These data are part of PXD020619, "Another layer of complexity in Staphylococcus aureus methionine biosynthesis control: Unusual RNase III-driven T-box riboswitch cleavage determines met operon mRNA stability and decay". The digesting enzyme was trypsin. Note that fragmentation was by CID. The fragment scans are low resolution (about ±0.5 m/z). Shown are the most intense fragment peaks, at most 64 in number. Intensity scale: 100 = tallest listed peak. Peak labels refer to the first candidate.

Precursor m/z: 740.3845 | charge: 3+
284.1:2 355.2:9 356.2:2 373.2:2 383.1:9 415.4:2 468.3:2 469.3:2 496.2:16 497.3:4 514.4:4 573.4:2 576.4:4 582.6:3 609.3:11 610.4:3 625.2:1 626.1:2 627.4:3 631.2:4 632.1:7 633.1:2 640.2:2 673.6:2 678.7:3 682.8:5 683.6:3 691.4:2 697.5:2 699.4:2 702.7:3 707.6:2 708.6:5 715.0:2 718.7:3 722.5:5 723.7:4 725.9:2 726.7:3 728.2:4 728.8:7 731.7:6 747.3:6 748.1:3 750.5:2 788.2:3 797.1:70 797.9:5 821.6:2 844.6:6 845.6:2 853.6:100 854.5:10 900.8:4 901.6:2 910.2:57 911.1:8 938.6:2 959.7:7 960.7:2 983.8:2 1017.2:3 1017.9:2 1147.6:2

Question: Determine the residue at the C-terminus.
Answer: Lysine (K).

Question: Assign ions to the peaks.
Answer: b4-H2O at 383.1; b5-H2O at 496.2; b5-H2O iso1 at 497.3; b5 at 514.4; y5 at 576.4; b6-H2O at 609.3; b6-H2O iso1 at 610.4; b6 at 627.4; y11++ at 682.8; y12++ at 747.3; y13++ at 797.1; y14++ at 853.6; y15++ at 910.2; y16++ at 959.7; y17++ at 1017.2

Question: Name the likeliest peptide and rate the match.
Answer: EGDVLLVENTR[+10.0083]YEDLDGK[+8.0142]K[+8.0142] (prob. 99%)